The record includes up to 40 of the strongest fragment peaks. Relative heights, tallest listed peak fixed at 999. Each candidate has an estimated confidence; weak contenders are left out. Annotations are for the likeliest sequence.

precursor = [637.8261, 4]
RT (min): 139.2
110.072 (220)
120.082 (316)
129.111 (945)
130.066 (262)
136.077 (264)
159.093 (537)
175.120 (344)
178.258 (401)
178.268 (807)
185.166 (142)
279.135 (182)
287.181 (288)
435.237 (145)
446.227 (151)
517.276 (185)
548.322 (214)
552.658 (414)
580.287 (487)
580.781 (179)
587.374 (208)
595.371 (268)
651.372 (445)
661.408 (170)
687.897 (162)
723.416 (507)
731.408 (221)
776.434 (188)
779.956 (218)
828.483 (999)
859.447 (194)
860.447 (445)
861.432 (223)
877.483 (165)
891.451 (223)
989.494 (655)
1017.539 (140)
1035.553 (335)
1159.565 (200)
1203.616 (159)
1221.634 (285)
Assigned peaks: 279.14 is y2+, 435.24 is y3+, 548.32 is y4+, 661.41 is y5+, 776.43 is y6+, 877.48 is y7+, 1035.55 is y9+, 1221.63 is y10+, 859.45 is b8+, 1159.57 is b10+, 580.29 is b10++, 1017.54 is y9-H2O+, 1203.62 is y10-H2O+, 185.17 is a2+, 110.07 is imm H, 136.08 is imm Y, 159.09 is imm W
Peptide call: VIHHVDASWNPAWGTTDLIRPY, probability 90%
Modifications: none | Molecular formula: C118H170N32O32 | Calculated mass: 2547.2659 Da | Precursor error: +3.7 ppm | Share of listed intensity explained: 31% | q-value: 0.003 | From protein: Hypothetical conserved protein (RHE_CH04039, Q2K303) | Residues: 89-110 | Taxon: Rhizobium etli | Measured neutral mass: 2547.275 Da | Termini: one end was not made by the enzyme | Order taken from the database: V1-S8, W9-N10, P11-A12, G14-T15, P21-Y22

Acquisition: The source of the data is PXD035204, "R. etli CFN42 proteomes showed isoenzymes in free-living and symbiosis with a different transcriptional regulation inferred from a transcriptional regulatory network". The sample analysed here came from Rhizobium etli CFN 42. The sample was digested using trypsin. Spectra were acquired by HCD fragmentation; the instrument was LTQ.